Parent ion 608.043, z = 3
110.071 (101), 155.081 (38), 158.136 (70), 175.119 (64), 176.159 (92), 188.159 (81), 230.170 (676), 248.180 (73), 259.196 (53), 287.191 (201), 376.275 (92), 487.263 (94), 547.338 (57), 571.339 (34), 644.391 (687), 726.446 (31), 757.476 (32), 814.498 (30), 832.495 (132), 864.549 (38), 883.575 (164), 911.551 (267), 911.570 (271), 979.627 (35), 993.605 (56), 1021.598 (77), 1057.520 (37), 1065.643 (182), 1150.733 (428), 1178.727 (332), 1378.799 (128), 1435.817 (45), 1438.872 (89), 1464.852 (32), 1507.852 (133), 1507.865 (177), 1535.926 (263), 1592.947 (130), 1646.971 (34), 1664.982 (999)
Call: (tmt)-GPP(ox)GK(tmt)PGLPGNK(tmt) - 70%
Observed mass: 1821.107 Da
Interpreted peaks: y1 (376.275); y3 (547.338); y4 (644.391); y5 (757.476); y6 (814.498); y7 (911.551); y10 (1438.872); y11 (1535.926); b1 (287.191); b5 (911.570); b7 (1065.643); b8 (1178.727); a1 (259.196); a5 (883.575); a8 (1150.733); tag ion (230.170)

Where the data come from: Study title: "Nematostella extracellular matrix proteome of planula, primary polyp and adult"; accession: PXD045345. Sample source (organism): Nematostella vectensis. Experimental condition: material: decellularized mesoglea (extracellular matrix). Cleavage enzyme: trypsin. Spectra from Q Exactive.